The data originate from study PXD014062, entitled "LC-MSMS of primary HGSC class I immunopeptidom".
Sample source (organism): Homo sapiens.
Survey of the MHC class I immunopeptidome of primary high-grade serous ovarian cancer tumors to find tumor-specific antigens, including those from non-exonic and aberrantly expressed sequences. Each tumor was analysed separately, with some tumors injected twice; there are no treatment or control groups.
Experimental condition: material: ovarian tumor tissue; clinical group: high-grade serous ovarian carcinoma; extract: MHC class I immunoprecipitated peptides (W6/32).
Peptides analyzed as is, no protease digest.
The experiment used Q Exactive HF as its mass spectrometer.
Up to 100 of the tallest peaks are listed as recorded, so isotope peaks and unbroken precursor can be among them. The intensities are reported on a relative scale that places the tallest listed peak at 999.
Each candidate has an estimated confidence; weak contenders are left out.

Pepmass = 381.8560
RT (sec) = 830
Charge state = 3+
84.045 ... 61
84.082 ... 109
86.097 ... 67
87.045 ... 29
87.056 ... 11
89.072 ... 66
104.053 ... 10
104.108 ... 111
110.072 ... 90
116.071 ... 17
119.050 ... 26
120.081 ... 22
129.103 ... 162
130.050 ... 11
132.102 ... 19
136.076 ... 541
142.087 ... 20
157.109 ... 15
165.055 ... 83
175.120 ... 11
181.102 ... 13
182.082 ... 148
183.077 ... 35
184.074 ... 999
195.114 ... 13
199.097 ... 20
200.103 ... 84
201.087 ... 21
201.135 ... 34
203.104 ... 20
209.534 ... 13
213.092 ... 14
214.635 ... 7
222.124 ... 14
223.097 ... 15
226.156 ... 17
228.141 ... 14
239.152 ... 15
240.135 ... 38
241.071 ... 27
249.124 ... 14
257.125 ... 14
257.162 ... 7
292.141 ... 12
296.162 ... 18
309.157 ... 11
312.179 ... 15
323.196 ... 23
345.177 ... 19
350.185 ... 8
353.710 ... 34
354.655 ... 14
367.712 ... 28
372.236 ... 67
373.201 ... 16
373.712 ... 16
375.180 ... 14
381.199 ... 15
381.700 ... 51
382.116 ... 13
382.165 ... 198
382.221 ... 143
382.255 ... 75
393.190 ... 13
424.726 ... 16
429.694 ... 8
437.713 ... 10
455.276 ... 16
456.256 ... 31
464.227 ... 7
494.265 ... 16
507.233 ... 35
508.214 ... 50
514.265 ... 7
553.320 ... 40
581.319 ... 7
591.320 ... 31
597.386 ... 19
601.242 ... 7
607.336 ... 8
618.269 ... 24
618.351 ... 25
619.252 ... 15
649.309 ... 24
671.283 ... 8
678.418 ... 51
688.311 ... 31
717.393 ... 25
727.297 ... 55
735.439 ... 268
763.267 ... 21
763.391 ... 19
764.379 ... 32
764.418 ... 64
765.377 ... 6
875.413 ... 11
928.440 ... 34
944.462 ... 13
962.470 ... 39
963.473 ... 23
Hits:
  AQKQPGHTNY 95%
Modifications: none
Precursor error: -0.6 ppm
Explained intensity: 27%
Protein's organism: Homo sapiens
Observed mass: 1142.546 Da
Stretches of unproven order: A1-Q2, K3-Q4, G6-T8
Fragment assignments: 84.045 -> Q-NH3 immonium, 84.082 -> K-NH3 immonium, 87.056 -> N immonium, 110.072 -> H immonium, 136.076 -> Y immonium, 182.082 -> y1, 183.077 -> b2-NH3, 200.103 -> b2, 292.141 -> internal-PGH, 393.190 -> internal-PGHT, 424.726 -> b8(2+), 456.256 -> b4, 464.227 -> y8-NH3(2+), 507.233 -> internal-PGHTN, 553.320 -> b5, 671.283 -> y6-NH3, 688.311 -> y6, 944.462 -> y8, 962.470 -> b9, 963.473 -> b9 13C